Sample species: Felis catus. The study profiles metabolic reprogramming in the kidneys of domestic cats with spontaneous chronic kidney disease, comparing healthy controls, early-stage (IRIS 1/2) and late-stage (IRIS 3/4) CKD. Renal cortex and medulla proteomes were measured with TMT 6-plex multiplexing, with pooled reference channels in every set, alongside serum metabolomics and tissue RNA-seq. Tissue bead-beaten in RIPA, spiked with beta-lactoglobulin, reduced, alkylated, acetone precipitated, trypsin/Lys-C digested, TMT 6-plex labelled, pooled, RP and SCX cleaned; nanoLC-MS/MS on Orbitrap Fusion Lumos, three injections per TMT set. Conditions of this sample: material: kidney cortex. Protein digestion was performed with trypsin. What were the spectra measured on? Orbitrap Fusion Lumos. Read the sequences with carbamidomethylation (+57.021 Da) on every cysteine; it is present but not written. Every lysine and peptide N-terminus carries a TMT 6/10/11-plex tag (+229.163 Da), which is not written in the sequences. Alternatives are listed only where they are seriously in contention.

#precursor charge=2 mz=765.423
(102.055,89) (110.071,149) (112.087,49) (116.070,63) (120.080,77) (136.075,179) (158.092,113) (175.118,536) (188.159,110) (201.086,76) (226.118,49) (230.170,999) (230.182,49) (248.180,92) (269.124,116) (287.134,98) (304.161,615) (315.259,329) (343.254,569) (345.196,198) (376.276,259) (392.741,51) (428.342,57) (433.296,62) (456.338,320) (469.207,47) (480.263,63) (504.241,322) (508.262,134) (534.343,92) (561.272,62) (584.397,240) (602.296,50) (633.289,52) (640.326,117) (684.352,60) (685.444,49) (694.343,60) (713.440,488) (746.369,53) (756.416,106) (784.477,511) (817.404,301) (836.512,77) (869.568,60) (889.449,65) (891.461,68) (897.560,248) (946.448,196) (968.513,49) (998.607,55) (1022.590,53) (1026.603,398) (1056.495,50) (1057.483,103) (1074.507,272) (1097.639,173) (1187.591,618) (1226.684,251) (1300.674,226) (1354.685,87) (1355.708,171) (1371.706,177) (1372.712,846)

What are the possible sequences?
LLQEALEAEER
Confidence: very strong, 99%
Alternatives: nothing close

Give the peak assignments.
230.170 cleaved tag; 1187.591 y10; 304.161 y2; 343.254 b1; 175.118 y1; 784.477 b5; 713.440 b4; 1026.603 b7; 315.259 a1; 504.241 y4; 456.338 b2; 817.404 y7; 1074.507 y9; 1226.684 b9; 897.560 b6; 584.397 b3; 946.448 y8; 1097.639 b8; 158.092 y1-NH3; 756.416 precursor-H2O++; 1057.483 y9-NH3; 287.134 y2-NH3; 102.055 E immonium; 201.086 internal EA; 869.568 a6; 428.342 a2; 998.607 a7; 746.369 y6; 633.289 y5; 1056.495 y9-H2O; 685.444 a4; 112.087 R-NH3 immonium

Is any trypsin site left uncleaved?
It has none.

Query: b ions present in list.
b1, b2, b3, b4, b5, b6, b7, b8 and b9.